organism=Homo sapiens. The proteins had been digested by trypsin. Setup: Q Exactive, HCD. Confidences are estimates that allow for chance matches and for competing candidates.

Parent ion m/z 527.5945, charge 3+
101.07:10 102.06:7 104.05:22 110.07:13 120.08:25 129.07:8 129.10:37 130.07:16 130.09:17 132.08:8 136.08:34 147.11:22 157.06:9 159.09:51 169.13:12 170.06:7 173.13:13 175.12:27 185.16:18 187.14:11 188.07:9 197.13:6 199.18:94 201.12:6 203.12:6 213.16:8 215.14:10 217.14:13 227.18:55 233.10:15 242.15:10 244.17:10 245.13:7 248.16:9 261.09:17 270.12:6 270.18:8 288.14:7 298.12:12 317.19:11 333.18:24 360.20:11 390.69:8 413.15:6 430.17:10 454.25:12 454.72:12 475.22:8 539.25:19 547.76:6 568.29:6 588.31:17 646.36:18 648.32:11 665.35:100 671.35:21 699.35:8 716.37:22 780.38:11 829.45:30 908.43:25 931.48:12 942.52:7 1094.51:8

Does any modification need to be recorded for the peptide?
The answer is no.

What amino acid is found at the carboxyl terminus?
Arginine (R).

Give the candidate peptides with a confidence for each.
LLMEWGADPNHAAR, 0.99

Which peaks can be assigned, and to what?
175.12 (y1); 317.19 (y3); 454.25 (y4); 568.29 (y5); 665.35 (y6); 333.18 (y6 2+); 780.38 (y7); 390.69 (y7 2+); 908.43 (y9); 454.72 (y9 2+); 1094.51 (y10); 547.76 (y10 2+); 227.18 (b2); 648.32 (y6-NH3); 539.25 (y10-NH3 2+); 199.18 (a2); 101.07 (int. GA-CO); 129.07 (int. GA); 217.14 (int. LM-CO); 233.10 (int. ME-CO); 245.13 (int. LM); 261.09 (int. ME); 430.17 (int. WGAD); 102.06 (imm. E); 104.05 (imm. M); 110.07 (imm. H); 159.09 (imm. W)

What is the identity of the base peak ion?
It is y6 at m/z 665.35: the last 6 residues (PNHAAR), charge 1+.

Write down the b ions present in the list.
b2.

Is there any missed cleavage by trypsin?
None.